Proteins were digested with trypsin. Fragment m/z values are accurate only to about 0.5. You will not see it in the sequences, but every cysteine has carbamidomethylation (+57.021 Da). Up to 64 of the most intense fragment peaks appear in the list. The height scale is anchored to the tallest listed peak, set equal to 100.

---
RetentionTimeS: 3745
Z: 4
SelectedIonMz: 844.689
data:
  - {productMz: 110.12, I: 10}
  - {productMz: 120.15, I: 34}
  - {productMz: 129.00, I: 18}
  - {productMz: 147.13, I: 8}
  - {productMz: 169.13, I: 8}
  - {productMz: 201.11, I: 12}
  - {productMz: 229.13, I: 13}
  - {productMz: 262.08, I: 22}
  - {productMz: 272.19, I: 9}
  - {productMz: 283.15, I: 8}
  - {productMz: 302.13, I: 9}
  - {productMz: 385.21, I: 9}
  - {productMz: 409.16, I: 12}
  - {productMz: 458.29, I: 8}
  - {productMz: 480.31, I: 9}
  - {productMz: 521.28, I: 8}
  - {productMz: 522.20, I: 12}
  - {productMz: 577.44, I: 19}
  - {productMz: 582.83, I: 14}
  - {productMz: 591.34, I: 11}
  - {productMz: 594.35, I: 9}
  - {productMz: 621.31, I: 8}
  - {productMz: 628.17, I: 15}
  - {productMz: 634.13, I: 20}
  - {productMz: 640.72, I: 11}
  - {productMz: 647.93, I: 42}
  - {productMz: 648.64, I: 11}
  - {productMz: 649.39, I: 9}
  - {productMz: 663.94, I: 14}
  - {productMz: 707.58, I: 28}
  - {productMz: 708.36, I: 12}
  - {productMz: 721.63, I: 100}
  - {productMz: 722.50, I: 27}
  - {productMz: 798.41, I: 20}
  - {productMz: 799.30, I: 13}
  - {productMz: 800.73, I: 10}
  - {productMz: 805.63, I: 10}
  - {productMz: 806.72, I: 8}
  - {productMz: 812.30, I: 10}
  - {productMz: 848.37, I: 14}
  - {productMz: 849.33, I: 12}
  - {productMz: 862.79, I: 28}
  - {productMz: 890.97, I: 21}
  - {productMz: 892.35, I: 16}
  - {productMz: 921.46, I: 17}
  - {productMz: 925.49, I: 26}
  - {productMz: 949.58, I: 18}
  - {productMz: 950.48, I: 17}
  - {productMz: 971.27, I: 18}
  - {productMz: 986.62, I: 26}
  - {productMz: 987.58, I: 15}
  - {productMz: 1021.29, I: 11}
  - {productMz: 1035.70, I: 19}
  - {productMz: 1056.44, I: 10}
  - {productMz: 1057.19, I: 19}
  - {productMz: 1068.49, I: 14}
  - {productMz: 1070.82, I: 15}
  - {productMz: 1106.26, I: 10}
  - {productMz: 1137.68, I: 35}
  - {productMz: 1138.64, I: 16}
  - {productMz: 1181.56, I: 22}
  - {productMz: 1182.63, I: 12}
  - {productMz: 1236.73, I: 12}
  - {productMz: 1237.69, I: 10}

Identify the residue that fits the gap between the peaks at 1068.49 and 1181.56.
A difference of 113.07 is observed; it matches leucine or isoleucine (L/I), residue mass 113.08.

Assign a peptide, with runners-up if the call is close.
- RRPPSQCSVLLFPGQGCQAVGMGSGLLHLPR (0.99)

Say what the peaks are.
110.12: imm. H; 120.15: imm. F; 272.19: y2; 385.21: y3; 522.20: y4; 591.34: b10^2+; 594.35: b5; 647.93: b11^2+ or b17^3+; 721.63: b12^2+; 798.41: y15^2+ or b14^2+; 805.63: y7; 862.79: b15^2+; 890.97: y17^2+ or b16^2+; 892.35: y8; 949.58: y9; 971.27: b17^2+; 1068.49: b9; 1070.82: b19^2+; 1137.68: y11; 1138.64: y11 M+1; 1181.56: b10; 1182.63: b10 M+1; 1236.73: y12; 1237.69: y12 M+1

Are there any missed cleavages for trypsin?
Cleavage did not occur after R1; the total is 1.

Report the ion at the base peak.
Peak at m/z 721.63, assigned b12^2+: the first 12 residues (RRPPSQCSVLLF), charge 2+.